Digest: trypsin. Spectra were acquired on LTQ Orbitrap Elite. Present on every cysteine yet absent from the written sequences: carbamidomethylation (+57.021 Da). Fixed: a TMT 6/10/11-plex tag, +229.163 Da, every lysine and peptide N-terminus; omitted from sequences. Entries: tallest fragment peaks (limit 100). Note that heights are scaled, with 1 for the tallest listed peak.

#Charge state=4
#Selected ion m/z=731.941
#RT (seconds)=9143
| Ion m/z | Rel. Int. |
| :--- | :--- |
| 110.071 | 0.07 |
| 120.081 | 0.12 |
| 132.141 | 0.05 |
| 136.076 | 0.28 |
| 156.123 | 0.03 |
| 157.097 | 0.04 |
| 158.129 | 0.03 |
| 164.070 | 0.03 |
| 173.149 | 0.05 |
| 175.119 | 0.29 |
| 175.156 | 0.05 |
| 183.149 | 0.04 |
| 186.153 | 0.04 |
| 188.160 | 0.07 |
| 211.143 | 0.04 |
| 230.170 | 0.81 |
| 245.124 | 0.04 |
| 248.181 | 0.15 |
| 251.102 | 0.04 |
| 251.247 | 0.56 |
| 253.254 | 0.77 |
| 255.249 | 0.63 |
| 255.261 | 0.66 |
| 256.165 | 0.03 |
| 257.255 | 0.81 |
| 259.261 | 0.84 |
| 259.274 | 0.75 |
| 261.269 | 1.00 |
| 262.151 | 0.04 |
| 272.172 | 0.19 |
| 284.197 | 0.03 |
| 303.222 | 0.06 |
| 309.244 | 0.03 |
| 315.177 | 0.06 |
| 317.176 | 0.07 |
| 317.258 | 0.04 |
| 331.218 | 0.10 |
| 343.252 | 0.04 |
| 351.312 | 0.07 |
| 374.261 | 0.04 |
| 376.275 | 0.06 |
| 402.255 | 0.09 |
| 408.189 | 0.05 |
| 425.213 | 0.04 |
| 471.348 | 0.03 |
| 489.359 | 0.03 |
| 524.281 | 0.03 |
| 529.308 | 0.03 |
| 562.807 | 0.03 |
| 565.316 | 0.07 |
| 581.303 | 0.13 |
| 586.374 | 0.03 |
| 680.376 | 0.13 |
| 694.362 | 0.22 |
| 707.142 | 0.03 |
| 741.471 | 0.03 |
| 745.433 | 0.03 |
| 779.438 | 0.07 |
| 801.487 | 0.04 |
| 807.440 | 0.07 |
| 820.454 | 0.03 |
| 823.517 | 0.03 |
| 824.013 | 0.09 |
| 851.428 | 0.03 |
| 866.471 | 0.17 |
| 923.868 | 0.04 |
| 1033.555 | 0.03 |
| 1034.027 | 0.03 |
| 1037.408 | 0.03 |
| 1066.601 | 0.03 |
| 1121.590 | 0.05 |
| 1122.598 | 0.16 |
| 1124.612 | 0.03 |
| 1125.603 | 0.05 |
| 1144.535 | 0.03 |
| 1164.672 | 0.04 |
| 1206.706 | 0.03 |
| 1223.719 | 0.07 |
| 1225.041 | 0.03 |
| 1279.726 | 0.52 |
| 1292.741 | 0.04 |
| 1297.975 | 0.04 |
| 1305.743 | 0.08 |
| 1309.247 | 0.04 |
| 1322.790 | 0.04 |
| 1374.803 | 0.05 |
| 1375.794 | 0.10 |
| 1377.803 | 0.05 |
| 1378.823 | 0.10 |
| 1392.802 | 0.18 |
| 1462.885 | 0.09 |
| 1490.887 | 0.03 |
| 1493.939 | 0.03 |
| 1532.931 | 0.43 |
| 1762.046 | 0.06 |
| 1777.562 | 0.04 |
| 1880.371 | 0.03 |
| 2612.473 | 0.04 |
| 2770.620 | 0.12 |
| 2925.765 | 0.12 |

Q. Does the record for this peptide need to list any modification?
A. Negative.

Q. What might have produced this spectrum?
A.
  TAYELKDIPLVKSVVGVYSR (0.99)

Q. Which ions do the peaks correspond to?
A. [(175.119, "y1"), (262.151, "y2"), (425.213, "y3"), (524.281, "y4"), (581.303, "y5"), (680.376, "y6"), (779.438, "y7"), (866.471, "y8"), (1223.719, "y9"), (1322.790, "y10"), (1532.931, "y12"), (823.517, "y13(2+)"), (331.218, "b1"), (402.255, "b2"), (565.316, "b3"), (694.362, "b4"), (807.440, "b5"), (1279.726, "b7"), (1392.802, "b8"), (745.433, "b9(2+)"), (1375.794, "b19(2+)"), (245.124, "y2-17"), (408.189, "y3-17"), (1206.706, "y9-17"), (1374.803, "b8-18"), (303.222, "a1"), (374.261, "a2"), (256.165, "internal VVG"), (586.374, "internal LKD"), (136.076, "imm Y"), (230.170, "intact tag")]

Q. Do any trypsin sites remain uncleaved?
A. The peptide has 2, after K6 and K12.